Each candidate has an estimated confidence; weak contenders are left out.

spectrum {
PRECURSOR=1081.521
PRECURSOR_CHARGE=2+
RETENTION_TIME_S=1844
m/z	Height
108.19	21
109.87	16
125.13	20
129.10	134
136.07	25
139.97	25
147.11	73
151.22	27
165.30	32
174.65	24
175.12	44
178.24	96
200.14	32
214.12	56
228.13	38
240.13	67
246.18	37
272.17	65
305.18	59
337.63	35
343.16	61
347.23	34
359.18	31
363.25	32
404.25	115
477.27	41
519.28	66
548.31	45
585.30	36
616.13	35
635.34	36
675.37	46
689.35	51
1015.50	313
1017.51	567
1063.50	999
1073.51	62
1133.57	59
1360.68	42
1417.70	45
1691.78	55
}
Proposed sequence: VNEKNC[Carbamidomethyl]GNLSEIEGVDGTVK (near certain, 99%)
Mods: carbamidomethylation on C6
Calculated monoisotopic mass: 2161.0321 Da
Intensity explained: 22%
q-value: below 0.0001
Precursor neutral mass: 2161.027 Da
Order taken from the database: V1-N2, C6-G7, N8-L9, S10-E13, G14-V15
Peaks accounted for: y_1 147.11; y_2 246.18; y_3 347.23; y_4 404.25; y_5 519.28; y_7 675.37; y_11 1133.57; y_13 1360.68; y_16 1691.78; b_2 214.12; b_3 343.16; b_5 585.30; y_1-H2O 129.10

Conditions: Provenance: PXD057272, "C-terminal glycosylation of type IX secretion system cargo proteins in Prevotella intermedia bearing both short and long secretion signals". Sample origin: Prevotella intermedia ATCC 25611 = DSM 20706. Conditions of this sample: strain: ATCC 25611; medium: brain-heart infusion and tryptic soy broth with hemin, vitamin K and cysteine; time: 24 h growth. Protease used: trypsin. Instrument = Orbitrap Fusion Lumos.